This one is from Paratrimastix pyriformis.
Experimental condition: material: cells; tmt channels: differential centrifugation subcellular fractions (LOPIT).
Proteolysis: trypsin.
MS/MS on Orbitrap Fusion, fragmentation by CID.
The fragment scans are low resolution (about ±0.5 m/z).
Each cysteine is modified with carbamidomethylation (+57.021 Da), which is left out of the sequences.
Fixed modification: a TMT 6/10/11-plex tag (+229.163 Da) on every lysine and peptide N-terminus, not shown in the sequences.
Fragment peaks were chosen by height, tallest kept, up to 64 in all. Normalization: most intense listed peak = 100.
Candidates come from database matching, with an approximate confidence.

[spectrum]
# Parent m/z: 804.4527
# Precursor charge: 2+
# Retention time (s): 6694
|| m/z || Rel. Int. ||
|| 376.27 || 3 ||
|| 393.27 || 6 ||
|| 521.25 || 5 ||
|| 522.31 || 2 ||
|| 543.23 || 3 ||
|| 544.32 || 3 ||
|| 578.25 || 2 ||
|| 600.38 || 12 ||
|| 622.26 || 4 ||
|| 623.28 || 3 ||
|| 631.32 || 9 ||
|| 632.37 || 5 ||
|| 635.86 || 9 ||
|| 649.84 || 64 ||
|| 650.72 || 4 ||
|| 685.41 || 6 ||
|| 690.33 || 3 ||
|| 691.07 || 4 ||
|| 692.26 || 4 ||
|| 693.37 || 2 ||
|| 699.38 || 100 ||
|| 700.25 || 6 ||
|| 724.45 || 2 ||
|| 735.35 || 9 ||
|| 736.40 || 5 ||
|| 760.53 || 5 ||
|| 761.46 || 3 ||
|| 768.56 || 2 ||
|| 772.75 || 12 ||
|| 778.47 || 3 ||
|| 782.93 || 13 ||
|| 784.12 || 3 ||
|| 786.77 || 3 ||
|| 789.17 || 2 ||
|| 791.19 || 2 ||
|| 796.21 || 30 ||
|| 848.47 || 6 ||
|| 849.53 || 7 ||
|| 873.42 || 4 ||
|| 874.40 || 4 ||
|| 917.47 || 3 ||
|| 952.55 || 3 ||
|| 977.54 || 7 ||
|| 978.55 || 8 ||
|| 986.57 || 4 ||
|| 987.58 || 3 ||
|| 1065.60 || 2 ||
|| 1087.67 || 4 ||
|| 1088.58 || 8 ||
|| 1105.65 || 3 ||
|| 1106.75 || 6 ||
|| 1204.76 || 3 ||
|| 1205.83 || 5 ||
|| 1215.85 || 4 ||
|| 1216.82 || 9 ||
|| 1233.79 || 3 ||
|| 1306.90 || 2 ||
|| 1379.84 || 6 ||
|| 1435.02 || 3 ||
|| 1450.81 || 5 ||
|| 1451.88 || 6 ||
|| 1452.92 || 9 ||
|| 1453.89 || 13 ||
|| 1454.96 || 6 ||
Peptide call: YQTLLEQVTQR (confidence 0.99)
PTMs: only the fixed ones; Monoisotopic mass: 1606.8882 Da; From protein: Ap4A phosphorylase II (PAPYR_3645, A0ABQ8URV1); Position in protein: 194-204; Taxon: Paratrimastix pyriformis; Residues the ladder does not order: T9-R11
Fragment matches:
| m/z | ion |
|---|---|
| 393.27 | b1 |
| 521.25 | b2 |
| 522.31 | b2 M+1 |
| 544.32 | y9²⁺ |
| 622.26 | b3 |
| 631.32 | y5 |
| 735.35 | b4 |
| 736.40 | b4 M+1 |
| 848.47 | b5 |
| 873.42 | y7 |
| 977.54 | b6 |
| 986.57 | y8 |
| 1088.58 | b7-NH3 |
| 1105.65 | b7 |
| 1204.76 | b8 |